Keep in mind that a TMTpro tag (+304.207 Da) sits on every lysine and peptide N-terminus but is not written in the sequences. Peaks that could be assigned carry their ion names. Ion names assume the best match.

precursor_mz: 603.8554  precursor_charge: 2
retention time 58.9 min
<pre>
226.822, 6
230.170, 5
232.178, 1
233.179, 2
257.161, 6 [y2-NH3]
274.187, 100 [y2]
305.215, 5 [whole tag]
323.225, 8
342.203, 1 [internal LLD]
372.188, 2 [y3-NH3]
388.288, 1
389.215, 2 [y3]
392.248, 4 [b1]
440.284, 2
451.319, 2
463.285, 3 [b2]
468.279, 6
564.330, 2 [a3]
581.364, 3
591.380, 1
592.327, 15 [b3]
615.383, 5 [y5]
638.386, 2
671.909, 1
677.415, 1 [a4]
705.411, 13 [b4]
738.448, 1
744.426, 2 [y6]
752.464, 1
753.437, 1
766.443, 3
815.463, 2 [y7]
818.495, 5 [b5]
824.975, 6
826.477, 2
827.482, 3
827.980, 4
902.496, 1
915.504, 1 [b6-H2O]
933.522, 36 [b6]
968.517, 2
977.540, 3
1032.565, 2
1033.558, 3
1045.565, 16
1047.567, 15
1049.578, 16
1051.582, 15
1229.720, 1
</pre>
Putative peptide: SAELLDVR, probability 99%
Theoretical neutral mass: 1205.6940 Da; Error: +1.8 ppm; Intensity explained: 60%; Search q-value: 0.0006; Protein match: Aspartokinase (lysC, Q6MRF3); Protein's organism: Bdellovibrio bacteriovorus; Order not fixed by the main ion series: V7-R8

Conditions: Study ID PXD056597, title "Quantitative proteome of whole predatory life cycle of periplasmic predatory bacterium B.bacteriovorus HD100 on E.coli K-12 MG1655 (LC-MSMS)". Derived from Bdellovibrio bacteriovorus HD100. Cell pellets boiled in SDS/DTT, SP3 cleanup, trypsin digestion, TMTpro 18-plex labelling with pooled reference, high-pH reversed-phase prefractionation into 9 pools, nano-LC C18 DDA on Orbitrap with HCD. Proteolysis was carried out with trypsin. MS instrument: Orbitrap Fusion Lumos.